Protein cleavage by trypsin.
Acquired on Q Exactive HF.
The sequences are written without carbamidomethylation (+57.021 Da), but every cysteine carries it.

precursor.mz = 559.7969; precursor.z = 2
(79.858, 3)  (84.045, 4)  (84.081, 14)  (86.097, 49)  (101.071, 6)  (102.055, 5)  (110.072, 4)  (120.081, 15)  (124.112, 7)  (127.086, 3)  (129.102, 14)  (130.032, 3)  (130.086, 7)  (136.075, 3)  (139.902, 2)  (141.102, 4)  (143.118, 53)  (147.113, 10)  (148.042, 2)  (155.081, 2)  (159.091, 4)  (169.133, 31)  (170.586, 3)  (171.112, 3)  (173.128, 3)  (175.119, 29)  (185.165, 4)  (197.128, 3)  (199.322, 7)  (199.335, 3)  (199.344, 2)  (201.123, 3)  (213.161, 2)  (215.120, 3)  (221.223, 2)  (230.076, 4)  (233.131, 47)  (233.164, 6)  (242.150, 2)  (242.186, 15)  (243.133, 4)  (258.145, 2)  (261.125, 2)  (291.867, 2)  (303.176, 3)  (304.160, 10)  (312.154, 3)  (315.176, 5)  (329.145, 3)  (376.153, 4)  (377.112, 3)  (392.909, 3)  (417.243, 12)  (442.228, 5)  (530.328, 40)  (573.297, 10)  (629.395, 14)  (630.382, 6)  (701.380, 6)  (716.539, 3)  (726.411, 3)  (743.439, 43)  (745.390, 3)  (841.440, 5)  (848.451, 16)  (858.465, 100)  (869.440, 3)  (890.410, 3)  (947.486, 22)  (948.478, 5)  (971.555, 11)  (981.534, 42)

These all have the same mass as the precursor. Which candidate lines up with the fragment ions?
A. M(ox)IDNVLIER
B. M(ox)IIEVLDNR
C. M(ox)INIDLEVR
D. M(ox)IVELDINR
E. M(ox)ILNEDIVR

The answer is M(ox)IDNVLIER, option A.

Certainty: 0.99
Annotation:
175.119,y1
304.160,y2
417.243,y3
530.328,y4
629.395,y5
743.439,y6
858.465,y7
971.555,y8
261.125,b2
376.153,b3
726.411,y6-NH3
841.440,y7-NH3
197.128,b2-CH4SO
312.154,b3-CH4SO
233.131,a2
185.165,internal VL-CO
213.161,internal VL
230.076,internal DN
243.133,internal IE
329.145,internal DNV
442.228,internal IDNV
84.045,imm. E-H2O
86.097,imm. L/I
102.055,imm. E